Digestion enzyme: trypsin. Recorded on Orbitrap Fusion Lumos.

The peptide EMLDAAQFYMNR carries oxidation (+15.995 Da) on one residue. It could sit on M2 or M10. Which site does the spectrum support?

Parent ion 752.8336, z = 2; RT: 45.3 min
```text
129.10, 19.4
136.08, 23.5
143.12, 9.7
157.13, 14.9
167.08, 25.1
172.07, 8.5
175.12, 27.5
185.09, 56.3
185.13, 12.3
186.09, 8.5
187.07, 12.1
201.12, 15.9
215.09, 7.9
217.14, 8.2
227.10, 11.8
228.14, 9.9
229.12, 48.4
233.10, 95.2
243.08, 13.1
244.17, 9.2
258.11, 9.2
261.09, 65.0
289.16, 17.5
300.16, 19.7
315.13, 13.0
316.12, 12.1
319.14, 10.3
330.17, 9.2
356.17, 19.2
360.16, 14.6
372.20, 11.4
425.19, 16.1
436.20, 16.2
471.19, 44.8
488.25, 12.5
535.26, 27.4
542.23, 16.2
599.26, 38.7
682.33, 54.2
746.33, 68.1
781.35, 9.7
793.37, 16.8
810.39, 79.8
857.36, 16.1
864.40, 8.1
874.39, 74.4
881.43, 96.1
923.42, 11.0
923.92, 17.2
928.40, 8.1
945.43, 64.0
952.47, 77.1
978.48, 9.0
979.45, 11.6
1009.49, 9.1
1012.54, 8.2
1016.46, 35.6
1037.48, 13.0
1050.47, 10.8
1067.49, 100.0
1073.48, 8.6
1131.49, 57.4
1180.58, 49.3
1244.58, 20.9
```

Putting the modification on M10 matches b2 at 261.09, y5 at 746.33 and y6 at 874.39; putting it on M2 does not. The site of modification is M10; the peptide is EMLDAAQFYM[+15.9949]NR.

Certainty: 99%
Peak identities: y1 +R at 175.12 | y2 +N at 289.16 | y3 +M[+15.9949] at 436.20 | y4 +Y at 599.26 | y5 +F at 746.33 | y6 +Q at 874.39 | y7 +A at 945.43 | y8 +A at 1016.46 | y9 +D at 1131.49 | y10 +L at 1244.58 | b2 +EM at 261.09 | y3-CH4SO at 372.20 | y4-CH4SO at 535.26 | y5-CH4SO at 682.33 | y6-CH4SO at 810.39 | y6-NH3 at 857.36 | y7-CH4SO at 881.43 | y7-NH3 at 928.40 | y8-CH4SO at 952.47 | y9-CH4SO at 1067.49 | y10-CH4SO at 1180.58 | b2-H2O at 243.08 | b3-H2O at 356.17 | b4-H2O at 471.19 | b5-H2O at 542.23 | a2 at 233.10 | int(DA) at 187.07 | int(LD-CO) at 201.12 | int(LD) at 229.12 | int(DAA) at 258.11 | int(LDA) at 300.16 | int(MLD) at 360.16 | immonium Y at 136.08